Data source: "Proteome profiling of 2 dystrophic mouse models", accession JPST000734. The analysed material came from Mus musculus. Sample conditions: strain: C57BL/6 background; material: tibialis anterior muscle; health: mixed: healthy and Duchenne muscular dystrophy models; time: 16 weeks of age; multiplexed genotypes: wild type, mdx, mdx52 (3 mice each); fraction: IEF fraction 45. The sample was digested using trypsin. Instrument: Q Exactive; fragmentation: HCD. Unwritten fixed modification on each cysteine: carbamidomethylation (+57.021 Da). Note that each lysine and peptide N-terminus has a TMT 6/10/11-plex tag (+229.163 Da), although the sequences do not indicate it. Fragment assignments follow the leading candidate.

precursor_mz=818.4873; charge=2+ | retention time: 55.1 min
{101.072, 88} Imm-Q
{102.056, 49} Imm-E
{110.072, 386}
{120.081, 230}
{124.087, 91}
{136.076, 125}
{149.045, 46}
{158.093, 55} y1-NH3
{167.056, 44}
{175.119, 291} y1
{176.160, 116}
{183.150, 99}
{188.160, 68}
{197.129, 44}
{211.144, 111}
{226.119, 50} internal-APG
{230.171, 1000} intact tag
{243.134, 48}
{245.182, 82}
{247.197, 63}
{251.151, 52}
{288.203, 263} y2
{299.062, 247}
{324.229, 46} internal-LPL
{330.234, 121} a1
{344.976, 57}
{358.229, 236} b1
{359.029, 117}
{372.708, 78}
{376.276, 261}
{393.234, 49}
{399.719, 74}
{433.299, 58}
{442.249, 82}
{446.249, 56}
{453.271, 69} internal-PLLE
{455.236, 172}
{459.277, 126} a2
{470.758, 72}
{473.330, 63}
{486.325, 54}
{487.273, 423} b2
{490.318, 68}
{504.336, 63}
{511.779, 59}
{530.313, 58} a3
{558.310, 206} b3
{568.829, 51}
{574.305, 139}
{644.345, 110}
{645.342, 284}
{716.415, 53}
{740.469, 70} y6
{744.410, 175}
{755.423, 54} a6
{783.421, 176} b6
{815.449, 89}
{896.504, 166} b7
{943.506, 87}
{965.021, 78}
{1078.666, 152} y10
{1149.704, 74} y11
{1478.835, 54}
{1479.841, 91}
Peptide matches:
1. QEAPGALPLLEIR (prob. 99%)
Modified residues: only the fixed ones
Precursor error: +2.6 ppm
Cleavages seen: 7 of 12
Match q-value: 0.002
Protein's organism: Mus musculus
Measured neutral mass: 1634.960 Da